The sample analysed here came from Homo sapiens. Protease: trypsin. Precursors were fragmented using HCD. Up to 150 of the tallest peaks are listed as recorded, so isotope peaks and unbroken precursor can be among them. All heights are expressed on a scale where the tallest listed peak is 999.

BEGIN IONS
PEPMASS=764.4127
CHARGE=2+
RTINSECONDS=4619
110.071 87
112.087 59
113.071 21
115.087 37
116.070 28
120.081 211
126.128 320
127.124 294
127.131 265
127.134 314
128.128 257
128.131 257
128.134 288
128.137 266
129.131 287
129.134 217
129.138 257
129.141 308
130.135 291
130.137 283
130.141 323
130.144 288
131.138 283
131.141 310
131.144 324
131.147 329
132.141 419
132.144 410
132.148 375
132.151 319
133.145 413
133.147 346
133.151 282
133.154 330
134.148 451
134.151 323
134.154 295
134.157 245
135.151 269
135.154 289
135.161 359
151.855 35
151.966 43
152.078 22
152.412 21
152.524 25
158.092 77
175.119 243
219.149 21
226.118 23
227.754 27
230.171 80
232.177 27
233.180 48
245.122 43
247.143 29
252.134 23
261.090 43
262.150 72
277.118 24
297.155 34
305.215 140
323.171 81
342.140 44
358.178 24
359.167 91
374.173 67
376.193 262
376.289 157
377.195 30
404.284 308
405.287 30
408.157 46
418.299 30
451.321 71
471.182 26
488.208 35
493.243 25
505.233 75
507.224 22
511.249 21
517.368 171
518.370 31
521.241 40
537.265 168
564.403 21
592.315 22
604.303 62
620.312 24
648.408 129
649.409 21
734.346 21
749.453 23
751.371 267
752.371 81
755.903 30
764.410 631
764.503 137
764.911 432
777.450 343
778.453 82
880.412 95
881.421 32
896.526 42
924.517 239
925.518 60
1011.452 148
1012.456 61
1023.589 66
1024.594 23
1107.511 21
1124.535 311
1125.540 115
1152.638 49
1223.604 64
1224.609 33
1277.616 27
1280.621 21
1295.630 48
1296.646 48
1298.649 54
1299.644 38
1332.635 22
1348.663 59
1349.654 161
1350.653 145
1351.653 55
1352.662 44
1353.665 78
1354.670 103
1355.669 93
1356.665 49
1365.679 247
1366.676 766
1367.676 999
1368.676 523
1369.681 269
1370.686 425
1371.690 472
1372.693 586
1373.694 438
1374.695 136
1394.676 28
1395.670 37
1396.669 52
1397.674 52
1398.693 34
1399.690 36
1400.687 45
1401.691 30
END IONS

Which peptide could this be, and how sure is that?
(tmtpro)-VLMEFVENSR
Probability: 0.99
Lower-ranked matches: none close

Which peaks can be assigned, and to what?
112.09 R-NH3 immonium
120.08 F immonium
126.13 reporter ion
127.12 reporter ion
127.13 reporter ion
127.13 reporter ion
128.13 reporter ion
128.13 reporter ion
128.13 reporter ion
128.14 reporter ion
129.13 reporter ion
129.13 reporter ion
129.14 reporter ion
129.14 reporter ion
130.14 reporter ion
130.14 reporter ion
130.14 reporter ion
130.14 reporter ion
131.14 reporter ion
131.14 reporter ion
131.14 reporter ion
131.15 reporter ion
132.14 reporter ion
132.14 reporter ion
132.15 reporter ion
132.15 reporter ion
133.15 reporter ion
133.15 reporter ion
133.15 reporter ion
133.15 reporter ion
134.15 reporter ion
134.15 reporter ion
134.15 reporter ion
134.16 reporter ion
135.15 reporter ion
135.15 reporter ion
135.16 reporter ion
158.09 y1-NH3
175.12 y1
245.12 y2-NH3
262.15 y2
305.22 intact tag
358.18 y3-H2O
359.17 y3-NH3
374.17 int LME
376.19 y3
376.29 a1
377.20 y3 M+1
404.28 b1
405.29 b1 M+1
408.16 int MEF
488.21 y4-NH3
505.23 y4
507.22 int MEFV
517.37 b2
518.37 b2 M+1
521.24 int LMEF
604.30 y5
648.41 b3
649.41 b3 M+1
734.35 y6-NH3
749.45 a4
751.37 y6
752.37 y6 M+1
755.90 precursor-NH3^2
764.41 precursor^2
764.91 precursor^2 M+1
777.45 b4
778.45 b4 M+1
880.41 y7
881.42 y7 M+1
896.53 a5
924.52 b5
925.52 b5 M+1
1011.45 y8
1012.46 y8 M+1
1023.59 b6
1024.59 b6 M+1
1107.51 y9-NH3
1124.54 y9
1125.54 y9 M+1
1152.64 b7

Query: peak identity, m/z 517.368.
At m/z 517.368 the ion is b2, which denotes the first 2 residues (VL), charge 1+.

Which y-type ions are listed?
y1, y2, y3, y4, y5, y6, y7, y8 and y9.

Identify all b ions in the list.
b1, b2, b3, b4, b5, b6 and b7.

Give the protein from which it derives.
Choline transporter-like protein 1 (SLC44A1, Q8WWI5), residues 621 to 630.